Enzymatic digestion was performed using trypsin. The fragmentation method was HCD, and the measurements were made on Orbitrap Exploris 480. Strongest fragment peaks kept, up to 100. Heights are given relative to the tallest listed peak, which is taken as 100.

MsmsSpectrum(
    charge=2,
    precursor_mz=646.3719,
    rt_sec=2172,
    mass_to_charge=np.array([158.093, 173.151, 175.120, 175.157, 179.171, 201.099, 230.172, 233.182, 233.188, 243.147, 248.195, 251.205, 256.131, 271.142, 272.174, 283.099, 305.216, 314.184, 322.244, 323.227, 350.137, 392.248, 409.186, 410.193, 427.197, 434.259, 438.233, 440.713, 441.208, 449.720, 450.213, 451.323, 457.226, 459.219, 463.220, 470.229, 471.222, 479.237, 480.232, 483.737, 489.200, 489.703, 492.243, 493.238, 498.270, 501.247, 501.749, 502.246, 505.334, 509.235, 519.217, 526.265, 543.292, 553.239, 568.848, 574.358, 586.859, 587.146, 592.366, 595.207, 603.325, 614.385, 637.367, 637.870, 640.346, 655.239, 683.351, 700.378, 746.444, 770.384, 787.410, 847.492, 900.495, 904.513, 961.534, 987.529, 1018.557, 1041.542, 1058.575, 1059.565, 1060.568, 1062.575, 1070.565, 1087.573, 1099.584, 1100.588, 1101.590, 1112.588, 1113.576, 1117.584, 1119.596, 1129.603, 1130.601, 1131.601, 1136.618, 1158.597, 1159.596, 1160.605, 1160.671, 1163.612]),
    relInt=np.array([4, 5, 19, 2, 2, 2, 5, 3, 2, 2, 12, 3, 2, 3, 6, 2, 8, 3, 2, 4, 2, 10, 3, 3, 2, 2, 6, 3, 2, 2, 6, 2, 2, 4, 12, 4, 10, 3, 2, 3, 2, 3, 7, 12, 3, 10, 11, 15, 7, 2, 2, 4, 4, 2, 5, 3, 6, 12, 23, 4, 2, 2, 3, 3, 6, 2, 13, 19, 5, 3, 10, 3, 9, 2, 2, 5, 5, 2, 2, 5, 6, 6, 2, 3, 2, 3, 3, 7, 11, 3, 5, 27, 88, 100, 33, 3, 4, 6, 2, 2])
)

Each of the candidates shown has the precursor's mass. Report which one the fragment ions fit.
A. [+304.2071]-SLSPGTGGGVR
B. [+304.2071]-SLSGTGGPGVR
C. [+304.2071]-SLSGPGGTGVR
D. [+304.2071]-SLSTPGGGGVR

Result: A, [+304.2071]-SLSPGTGGGVR. Ion matches (b and y): 13 for A, 10 for B, 10 for C and 11 for D.

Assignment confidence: 0.99
What each peak is: y1-NH3 = 158.093 | y1 = 175.120 | int. PGT = 256.131 | int. GGGV = 271.142 | intact tag = 305.216 | y3-NH3 = 314.184 | b1 = 392.248 | int. PGTGGG = 427.197 | b2 = 505.334 | b3-H2O = 574.358 | b3 = 592.366 | y7 = 603.325 | prec-H2O^2 = 637.367 | prec-H2O^2 isotope = 637.870 | y8-NH3 = 683.351 | y8 = 700.378 | b5 = 746.444 | y9-NH3 = 770.384 | y9 = 787.410 | b6 = 847.492 | y10 = 900.495 | b7 = 904.513 | b8 = 961.534 | b9 = 1018.557